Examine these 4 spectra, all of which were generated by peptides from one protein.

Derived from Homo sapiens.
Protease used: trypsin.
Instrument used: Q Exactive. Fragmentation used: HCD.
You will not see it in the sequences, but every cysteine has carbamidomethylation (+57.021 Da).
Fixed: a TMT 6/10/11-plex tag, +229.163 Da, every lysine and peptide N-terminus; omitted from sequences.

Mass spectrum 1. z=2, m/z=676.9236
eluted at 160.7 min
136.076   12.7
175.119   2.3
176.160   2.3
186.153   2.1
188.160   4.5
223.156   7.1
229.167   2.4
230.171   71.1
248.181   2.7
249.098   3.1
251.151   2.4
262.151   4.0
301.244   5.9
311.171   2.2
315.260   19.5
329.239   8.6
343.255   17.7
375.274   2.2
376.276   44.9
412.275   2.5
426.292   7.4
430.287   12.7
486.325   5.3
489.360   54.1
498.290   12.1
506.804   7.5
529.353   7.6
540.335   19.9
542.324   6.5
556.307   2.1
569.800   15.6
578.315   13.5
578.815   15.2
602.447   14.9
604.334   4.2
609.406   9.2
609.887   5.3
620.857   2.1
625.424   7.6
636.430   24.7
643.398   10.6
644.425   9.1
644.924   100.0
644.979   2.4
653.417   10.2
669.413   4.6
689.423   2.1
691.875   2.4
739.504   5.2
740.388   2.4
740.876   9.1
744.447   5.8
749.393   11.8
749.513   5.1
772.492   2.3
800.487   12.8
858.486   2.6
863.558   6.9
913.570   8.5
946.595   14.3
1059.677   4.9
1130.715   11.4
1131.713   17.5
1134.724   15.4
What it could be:
1. LM(ox)NIFLK (secure, 98%)
Labelled peaks: intact tag 230.17, a1 315.26, b1 343.26, y1 376.28, b2-CH4SO 426.29, y2 489.36, b3-CH4SO 540.34, b3 604.33, y3 636.43, prec-CH4SO^2 644.92, b4-CH4SO 653.42, y4 749.51, b5-CH4SO 800.49, y5 863.56, b6-CH4SO 913.57, y6-CH4SO 946.60

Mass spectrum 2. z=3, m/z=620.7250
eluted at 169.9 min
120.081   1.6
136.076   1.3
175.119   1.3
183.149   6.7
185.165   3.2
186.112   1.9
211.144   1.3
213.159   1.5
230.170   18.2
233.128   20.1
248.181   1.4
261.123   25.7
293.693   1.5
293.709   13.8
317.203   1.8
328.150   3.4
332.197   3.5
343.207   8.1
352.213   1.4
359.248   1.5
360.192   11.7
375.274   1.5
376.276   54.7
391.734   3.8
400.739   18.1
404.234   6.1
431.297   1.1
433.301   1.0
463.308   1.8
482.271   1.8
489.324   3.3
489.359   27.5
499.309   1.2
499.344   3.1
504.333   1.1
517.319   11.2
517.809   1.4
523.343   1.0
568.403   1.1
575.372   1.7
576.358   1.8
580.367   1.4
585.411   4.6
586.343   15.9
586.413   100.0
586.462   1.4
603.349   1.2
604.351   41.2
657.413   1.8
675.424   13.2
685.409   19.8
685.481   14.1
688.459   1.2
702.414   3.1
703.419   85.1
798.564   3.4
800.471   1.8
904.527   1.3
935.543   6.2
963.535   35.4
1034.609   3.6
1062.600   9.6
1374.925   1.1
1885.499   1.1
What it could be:
1. SSLSVPYVIVPLK (secure, 99%)
Labelled peaks: imm Y 136.08, internal-PL-CO 183.15, internal-VI-CO 185.17, internal-PL 211.14, internal-VI 213.16, intact tag 230.17, internal-PY-CO 233.13, internal-PY 261.12, y3^2 293.71, b1 317.20, y1-NH3 359.25, internal-VPY 360.19, y1 376.28, b2 404.23, a3 489.32, y2 489.36, b3-H2O 499.31, b3 517.32, y3-H2O 568.40, a4 576.36, b4-H2O 586.34, y3 586.41, b4 604.35, a5 675.42, b5-H2O 685.41, y4 685.48, b5 703.42, y5 798.56, b6 800.47, a7 935.54, b7 963.54, a8 1034.61, b8 1062.60

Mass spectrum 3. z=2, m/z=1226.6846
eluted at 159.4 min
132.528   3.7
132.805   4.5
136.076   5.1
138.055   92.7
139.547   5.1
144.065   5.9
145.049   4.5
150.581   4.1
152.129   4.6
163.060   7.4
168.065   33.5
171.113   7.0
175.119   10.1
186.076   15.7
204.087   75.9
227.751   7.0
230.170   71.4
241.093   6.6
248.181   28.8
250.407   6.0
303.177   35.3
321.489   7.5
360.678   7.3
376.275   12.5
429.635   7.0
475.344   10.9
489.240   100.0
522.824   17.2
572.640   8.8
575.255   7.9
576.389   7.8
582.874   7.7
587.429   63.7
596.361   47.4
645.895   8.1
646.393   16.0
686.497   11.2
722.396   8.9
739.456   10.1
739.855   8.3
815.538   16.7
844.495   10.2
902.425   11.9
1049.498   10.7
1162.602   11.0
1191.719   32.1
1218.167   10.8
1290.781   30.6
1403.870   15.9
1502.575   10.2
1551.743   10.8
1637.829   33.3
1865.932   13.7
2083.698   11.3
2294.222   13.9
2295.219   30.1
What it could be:
1. KVEGTAFVIFGIQDGEQR (secure, 99%)
Labelled peaks: y1 175.12, intact tag 230.17, y2 303.18, y4 489.24, b1 587.43, b2 686.50, b3 815.54, y8 902.43, y9 1049.50, b7 1191.72, prec-NH3^2 1218.17, b8 1290.78, b9 1403.87, y15 1637.83, y17 1865.93

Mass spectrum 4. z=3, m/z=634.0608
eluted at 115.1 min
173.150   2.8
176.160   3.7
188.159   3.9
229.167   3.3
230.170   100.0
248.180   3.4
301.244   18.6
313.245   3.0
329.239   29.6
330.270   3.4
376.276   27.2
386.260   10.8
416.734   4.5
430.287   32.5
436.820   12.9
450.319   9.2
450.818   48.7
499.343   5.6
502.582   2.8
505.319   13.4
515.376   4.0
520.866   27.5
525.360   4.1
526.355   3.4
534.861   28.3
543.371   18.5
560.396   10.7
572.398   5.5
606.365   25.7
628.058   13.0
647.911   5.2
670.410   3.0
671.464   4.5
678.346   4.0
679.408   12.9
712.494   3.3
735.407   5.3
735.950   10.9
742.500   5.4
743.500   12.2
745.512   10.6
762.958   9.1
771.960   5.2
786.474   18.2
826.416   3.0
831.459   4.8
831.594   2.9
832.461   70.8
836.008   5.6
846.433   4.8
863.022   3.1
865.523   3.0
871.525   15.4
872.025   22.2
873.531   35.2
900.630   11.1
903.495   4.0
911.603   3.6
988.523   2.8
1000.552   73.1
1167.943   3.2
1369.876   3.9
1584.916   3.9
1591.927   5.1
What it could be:
1. VTIKPAPETEK (secure, 99%)
Labelled peaks: intact tag 230.17, a1 301.24, b1 329.24, y1 376.28, y5^2 416.73, b2 430.29, b4^2 450.82, b5^2 499.34, y2 505.32, a3 515.38, b3-H2O 525.36, b6-NH3^2 526.36, b6^2 534.86, b3 543.37, internal-TIK 572.40, y3 606.37, prec-H2O^3 628.06, b8^2 647.91, y8^2 679.41, y4 735.41, y9^2 735.95, b10^2 762.96, y10^2 786.47, y5 832.46, b4 900.63, y6 903.50, y7 1000.55

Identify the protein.
Complement C3 (C3, P01024).